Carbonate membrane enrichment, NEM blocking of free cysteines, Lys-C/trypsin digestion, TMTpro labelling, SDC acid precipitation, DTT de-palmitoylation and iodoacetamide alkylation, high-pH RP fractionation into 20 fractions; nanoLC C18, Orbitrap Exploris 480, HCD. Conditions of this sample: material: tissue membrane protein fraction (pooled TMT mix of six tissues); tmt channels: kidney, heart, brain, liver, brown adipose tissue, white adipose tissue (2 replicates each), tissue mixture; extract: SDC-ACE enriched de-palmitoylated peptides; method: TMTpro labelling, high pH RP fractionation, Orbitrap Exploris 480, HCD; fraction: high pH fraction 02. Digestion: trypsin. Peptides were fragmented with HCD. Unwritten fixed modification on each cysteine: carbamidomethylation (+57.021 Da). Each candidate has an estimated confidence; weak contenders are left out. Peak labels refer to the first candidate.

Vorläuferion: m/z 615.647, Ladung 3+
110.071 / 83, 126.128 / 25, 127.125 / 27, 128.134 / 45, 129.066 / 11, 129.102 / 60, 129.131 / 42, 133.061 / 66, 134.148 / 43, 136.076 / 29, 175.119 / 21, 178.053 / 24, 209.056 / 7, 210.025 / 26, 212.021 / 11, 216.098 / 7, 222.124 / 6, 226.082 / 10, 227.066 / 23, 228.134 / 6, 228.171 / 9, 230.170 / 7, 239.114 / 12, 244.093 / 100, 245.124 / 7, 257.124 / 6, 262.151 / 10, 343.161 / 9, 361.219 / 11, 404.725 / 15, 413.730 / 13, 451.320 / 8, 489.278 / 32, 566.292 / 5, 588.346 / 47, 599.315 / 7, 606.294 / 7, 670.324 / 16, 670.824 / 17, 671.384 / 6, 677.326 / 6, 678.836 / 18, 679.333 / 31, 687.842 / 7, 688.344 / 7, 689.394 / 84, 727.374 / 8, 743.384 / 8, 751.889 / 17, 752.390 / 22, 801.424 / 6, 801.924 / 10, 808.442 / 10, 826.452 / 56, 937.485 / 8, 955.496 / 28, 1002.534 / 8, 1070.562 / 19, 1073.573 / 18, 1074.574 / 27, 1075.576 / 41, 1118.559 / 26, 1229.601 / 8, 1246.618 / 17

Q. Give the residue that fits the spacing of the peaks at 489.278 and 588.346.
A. With a residue mass of 99.068, valine (V) matches the gap of 99.068.

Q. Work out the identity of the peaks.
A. {"imm H": 110.071, "imm Y": 136.076, "y1": 175.119, "a2": 216.098, "b2-H2O": 226.082, "b2-NH3": 227.066, "int. QV": 228.134, "int. VK": 228.171, "int. HT": 239.114, "b2": 244.093, "y2-NH3": 245.124, "int. QQ": 257.124, "y2": 262.151, "b3": 343.161, "y3": 361.219, "y7-H2O++": 404.725, "y7++": 413.730, "y4": 489.278, "y5": 588.346, "b5": 599.315, "b11-NH3++": 670.324, "b11-NH3++ isotope": 670.824, "y6-H2O": 671.384, "b11++": 678.836, "y11-NH3++": 679.333, "y11++": 687.842, "y11++ isotope": 688.344, "y6": 689.394, "b6": 727.374, "y12++": 751.889, "y12++ isotope": 752.390, "y13++": 801.424, "y13++ isotope": 801.924, "y7-H2O": 808.442, "y7": 826.452, "y8-H2O": 937.485, "y8": 955.496, "y9": 1118.559, "y10-NH3": 1229.601, "y10": 1246.618}

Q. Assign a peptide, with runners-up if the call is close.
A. DQVKQQYEHTVQVSR
Probability: 0.99
Runners-up: -

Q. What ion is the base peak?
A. The ion b2 gives the peak at m/z 244.093; it corresponds to the first 2 residues (DQ), charge 1+.